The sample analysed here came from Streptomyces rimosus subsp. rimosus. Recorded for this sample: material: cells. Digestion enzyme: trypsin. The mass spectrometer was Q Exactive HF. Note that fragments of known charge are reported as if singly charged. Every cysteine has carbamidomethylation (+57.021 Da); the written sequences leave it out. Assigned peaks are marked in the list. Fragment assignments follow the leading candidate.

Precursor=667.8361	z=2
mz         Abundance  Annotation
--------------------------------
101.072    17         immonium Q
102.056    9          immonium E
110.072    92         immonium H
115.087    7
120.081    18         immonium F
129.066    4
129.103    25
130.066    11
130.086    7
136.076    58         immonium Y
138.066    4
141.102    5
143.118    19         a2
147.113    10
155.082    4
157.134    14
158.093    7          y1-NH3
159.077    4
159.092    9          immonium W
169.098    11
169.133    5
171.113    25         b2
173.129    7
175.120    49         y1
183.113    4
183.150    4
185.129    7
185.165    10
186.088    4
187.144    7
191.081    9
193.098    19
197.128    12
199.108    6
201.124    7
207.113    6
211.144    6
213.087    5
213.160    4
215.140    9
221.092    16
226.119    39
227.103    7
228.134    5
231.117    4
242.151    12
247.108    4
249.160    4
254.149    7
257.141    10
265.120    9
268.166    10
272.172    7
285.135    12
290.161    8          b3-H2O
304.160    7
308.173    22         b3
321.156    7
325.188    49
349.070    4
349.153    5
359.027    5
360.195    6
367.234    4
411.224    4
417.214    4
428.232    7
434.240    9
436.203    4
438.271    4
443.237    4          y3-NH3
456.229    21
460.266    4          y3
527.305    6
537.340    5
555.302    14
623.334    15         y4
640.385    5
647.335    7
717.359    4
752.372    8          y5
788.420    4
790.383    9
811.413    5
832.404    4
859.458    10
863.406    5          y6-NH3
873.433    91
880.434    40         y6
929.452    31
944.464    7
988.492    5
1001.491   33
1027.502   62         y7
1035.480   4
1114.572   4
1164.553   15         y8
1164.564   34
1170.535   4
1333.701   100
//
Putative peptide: AVHFQEYWVR - 99%
PTMs: none; Chemical formula: C64H87N17O15; Monoisotopic mass: 1333.6568 Da; Explained intensity: 35%; Backbone bonds with an ion: 7 of 9; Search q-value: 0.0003; Protein's organism: Streptomyces rimosus; Neutral mass: 1333.658 Da; Residues the ladder does not order: A1-V2, W8-V9